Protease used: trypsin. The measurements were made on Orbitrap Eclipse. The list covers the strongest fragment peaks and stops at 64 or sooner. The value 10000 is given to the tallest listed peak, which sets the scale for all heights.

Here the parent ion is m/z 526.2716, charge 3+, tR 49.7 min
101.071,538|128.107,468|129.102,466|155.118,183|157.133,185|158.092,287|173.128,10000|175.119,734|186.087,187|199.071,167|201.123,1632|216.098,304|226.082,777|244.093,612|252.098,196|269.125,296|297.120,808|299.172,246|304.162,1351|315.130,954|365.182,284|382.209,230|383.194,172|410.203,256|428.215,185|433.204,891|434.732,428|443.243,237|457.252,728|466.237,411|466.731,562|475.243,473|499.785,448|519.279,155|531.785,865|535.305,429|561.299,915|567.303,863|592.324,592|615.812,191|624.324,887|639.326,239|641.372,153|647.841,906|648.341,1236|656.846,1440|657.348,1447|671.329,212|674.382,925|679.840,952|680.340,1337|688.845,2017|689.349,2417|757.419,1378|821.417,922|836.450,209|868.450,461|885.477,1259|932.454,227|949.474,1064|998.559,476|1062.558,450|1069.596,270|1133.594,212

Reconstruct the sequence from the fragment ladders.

Neutral mass 1575.793 Da (precursor m/z 526.2716, 3+).

The y ions, taken from the C-terminus, build up from water plus a proton (19.018):
y1 175.119: +156.101 = R
y2 304.162: +129.043 = E
y3 433.204: +129.042 = E
y4 561.299: +128.095 = K
y5 674.382: +113.083 = L/I
y6 821.417: +147.035 = M(+15.99)
y7 949.474: +128.057 = Q
y8 1062.558: +113.084 = L/I
y9 1133.594: +71.036 = A
Last y ion to MH+: 443.21 = an open gap

The steps fix <443.21>ALQM[+15.9949]LKEER, where a mass stands for residues that they leave open. L stands for leucine or isoleucine, which have the same mass.

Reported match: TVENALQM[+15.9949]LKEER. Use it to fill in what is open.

Gap 443.21 -> TVEN (443.202)
Calculated mass 1575.793 Da; observed 1575.793 Da.

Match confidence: 99%
Ion assignments: 173.128: a2 | 689.349: y11++ 13C | 688.845: y11++ | 201.123: b2 | 657.348: y11-CH4SO++ 13C | 656.846: y11-CH4SO++ | 757.419: y6-CH4SO | 304.162: y2 | 680.340: y11-H2O++ 13C | 885.477: y7-CH4SO | 949.474: y7 | 315.130: int ENA | 679.840: y11-H2O++ | 674.382: y5 | 821.417: y6 | 561.299: y4 | 433.204: y3 | 624.324: y10++ | 531.785: y8++ | 567.303: y9++ | 297.120: int ENA-H2O | 226.082: int EN-H2O | 175.119: y1 | 244.093: int EN | 592.324: y10-CH4SO++ | 466.731: y7-NH3++ | 101.071: imm(Q) | 998.559: y8-CH4SO | 475.243: y7++ | 1062.558: y8 | 499.785: y8-CH4SO++ | 535.305: y9-CH4SO++ | 466.237: y7-H2O++ | 216.098: int EN-CO | 158.092: y1-NH3 | 1069.596: y9-CH4SO | 299.172: int NAL | 443.243: y7-CH4SO++ | 932.454: y7-NH3 | 1133.594: y9 | 615.812: y10-NH3++ | 186.087: int NA | 428.215: int ENAL